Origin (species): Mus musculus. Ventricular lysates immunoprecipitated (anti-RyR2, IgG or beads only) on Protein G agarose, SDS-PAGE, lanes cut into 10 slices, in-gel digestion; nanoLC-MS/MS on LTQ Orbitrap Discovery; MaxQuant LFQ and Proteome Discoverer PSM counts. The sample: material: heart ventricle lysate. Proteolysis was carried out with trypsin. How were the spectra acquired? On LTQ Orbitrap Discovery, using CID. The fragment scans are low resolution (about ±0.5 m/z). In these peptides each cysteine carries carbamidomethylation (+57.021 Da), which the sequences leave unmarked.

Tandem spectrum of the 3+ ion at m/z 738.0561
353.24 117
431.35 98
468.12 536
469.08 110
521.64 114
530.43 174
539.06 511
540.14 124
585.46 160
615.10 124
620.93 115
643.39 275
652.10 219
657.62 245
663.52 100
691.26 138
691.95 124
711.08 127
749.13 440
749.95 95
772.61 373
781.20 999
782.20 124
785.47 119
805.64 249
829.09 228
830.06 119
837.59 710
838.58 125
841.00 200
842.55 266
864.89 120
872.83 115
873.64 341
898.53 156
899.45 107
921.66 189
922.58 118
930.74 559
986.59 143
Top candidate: (-17.03)-QIQDAIDM(+15.99)EKAQQALVQKR [99%]
Modifications: cyclisation to pyroglutamate on the N-terminus and oxidation on M8; Chemical formula: C93H158N28O32S; Mass error: +6.6 ppm; Share of listed intensity explained: 57%; Bond coverage: 10 of 18; Protein match: ATP synthase peripheral stalk subunit b, mitochondrial (Atp5pb, Q9CQQ7); Position in protein: 145-163; Organism: Mus musculus
Annotated peaks: 431.35 is y_3, 530.43 is y_4, 643.39 is y_5, 842.55 is y_7, 585.46 is y_10++, 781.20 is y_13++, 837.59 is y_14++, 872.83 is y_15++, 930.74 is y_16++, 620.93 is y_16+++, 663.52 is y_17+++, 353.24 is b_3, 468.12 is b_4, 539.06 is b_5, 652.10 is b_6, 785.47 is b_14++, 469.08 is b_4 isotope, 540.14 is b_5 isotope